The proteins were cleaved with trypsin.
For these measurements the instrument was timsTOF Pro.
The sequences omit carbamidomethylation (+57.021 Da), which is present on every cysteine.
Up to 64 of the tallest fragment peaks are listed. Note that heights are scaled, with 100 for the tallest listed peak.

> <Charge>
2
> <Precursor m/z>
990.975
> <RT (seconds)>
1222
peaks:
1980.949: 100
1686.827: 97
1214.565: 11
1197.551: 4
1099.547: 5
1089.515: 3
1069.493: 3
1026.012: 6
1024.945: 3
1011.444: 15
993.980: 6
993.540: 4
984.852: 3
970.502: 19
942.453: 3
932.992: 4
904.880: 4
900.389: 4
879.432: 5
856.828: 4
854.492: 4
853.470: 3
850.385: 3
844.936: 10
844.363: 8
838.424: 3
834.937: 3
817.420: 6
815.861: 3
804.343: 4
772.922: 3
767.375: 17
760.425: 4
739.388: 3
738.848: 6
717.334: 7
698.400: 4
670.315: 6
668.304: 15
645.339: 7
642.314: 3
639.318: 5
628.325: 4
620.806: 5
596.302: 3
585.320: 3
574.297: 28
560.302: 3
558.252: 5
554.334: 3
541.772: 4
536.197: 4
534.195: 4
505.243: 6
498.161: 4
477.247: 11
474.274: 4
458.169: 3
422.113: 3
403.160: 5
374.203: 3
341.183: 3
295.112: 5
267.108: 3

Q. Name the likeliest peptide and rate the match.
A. MYPIYVDEPDIAPAQMK (confident, 99%)

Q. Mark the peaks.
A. b2 = 295.112, YPI internal = 374.203, y4 = 477.247, b4 = 505.243, y10-NH3++ = 541.772, y5 = 574.297, y6 = 645.339, b5 = 668.304, y13++ = 738.848, b6 = 767.375, y9 = 970.502, b8 = 1011.444, y10 = 1099.547, y11-NH3 = 1197.551, y11 = 1214.565, y15 = 1686.827

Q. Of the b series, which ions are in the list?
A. b2, b4, b5, b6 and b8.

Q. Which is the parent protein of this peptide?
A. FtsX-like permease family protein (Amuc_0334, B2UMW7), residues 575 to 591.